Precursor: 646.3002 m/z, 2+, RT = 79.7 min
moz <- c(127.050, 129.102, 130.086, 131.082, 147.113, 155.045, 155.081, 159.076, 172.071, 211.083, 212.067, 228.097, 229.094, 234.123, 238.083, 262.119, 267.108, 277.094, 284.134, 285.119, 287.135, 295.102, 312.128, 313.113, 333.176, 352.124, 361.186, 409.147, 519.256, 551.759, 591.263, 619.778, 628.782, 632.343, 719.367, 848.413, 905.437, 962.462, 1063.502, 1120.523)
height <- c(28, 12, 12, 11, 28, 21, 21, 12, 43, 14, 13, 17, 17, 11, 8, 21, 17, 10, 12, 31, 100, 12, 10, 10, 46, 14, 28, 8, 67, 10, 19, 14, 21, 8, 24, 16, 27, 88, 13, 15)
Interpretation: GNGTGGESIWGEK
Confidence in the match: almost certain
Next best: n/a
Elemental formula: C54H82N16O21
Theoretical neutral mass: 1290.5840 Da
Error: +1.4 ppm
Bonds covered: 10 of 12
From protein: Peptidyl-prolyl cis-trans isomerase (LOC112286378, A0A7I4FBW4)
Residues: 108-120
Residues whose order the peaks leave open: G1-N2, G11-E12
Assignments: {"y1-H2O": 129.10, "y1-NH3": 130.09, "int(GT-CO)": 131.08, "y1": 147.11, "b2-NH3": 155.05, "int(GT)": 159.08, "b2": 172.07, "b3-H2O": 211.08, "b3-NH3": 212.07, "b3": 229.09, "b4-H2O": 312.13, "b4-NH3": 313.11, "y3": 333.18, "y4": 519.26, "y11-H2O++": 551.76, "y5": 632.34, "y6": 719.37, "y7": 848.41, "y8": 905.44, "y9": 962.46, "y10": 1063.50, "y11": 1120.52}

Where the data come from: Source organism: Physcomitrium patens. 15N metabolic labelling of protonema, mill homogenisation, SDS extraction, FASP tryptic digestion; nanoLC C18 50 cm gradient on Q Exactive Plus, positive mode, top-12 HCD data-dependent acquisition. Experimental condition: material: protonema; treatment: low light; mixed genotypes: wild type background (plastid roGFP2 sensor line) and gr1 knockout. Protein cleavage by trypsin. These are HCD spectra.